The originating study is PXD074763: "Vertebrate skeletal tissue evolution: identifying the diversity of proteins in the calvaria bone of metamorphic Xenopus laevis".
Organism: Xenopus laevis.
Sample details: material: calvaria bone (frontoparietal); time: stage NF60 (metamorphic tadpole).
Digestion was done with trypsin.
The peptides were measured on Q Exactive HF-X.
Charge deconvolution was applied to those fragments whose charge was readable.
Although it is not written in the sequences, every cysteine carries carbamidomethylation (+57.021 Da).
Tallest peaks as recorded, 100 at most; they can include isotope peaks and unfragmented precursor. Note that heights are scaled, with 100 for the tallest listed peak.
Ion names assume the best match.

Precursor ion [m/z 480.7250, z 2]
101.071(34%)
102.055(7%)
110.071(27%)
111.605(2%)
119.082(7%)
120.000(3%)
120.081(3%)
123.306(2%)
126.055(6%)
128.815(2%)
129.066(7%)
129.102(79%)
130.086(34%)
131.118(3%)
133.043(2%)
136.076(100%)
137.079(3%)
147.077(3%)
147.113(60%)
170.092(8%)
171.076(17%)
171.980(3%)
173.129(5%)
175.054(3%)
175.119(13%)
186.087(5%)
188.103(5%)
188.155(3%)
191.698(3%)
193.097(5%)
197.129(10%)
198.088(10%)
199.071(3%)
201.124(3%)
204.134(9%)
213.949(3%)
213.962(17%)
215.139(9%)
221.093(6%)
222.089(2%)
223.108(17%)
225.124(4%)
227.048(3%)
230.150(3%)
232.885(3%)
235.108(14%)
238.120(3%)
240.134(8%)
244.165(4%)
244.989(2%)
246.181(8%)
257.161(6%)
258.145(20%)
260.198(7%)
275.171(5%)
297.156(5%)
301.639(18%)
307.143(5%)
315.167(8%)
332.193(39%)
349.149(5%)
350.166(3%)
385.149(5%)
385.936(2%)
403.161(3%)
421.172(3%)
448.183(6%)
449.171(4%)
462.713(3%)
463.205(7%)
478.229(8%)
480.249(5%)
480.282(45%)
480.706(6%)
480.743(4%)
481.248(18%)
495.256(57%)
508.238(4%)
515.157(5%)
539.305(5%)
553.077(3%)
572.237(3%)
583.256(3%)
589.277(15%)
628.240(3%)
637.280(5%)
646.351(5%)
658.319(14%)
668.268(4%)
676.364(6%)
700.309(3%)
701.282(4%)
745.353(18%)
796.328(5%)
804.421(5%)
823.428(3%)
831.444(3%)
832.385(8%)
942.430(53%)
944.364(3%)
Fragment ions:
147.113 y1 +K
275.171 y2 +Q
332.193 y3 +G
495.256 y4 +Y
658.319 y5 +Y
745.353 y6 +S
832.385 y7 +S
129.102 y1-H2O
130.086 y1-NH3
257.161 y2-H2O
258.145 y2-NH3
315.167 y3-NH3
478.229 y4-NH3
198.088 b2-H2O
199.071 b2-NH3
448.183 b4-H2O
449.171 b4-NH3
668.268 b6-H2O
796.328 b7-H2O
101.071 a1
188.103 a2
186.087 internal-GQ
193.097 internal-YG-CO
221.093 internal-YG
349.149 internal-YGQ
136.076 Imm-Y
137.079 Imm-Y isotope
Possible sequences:
1. QSSYYGQK (0.99)
Formula: C42H61N11O15; Theoretical neutral mass: 959.4349 Da; Bonds covered: 7 of 7; Peptide ends: one end was not made by the enzyme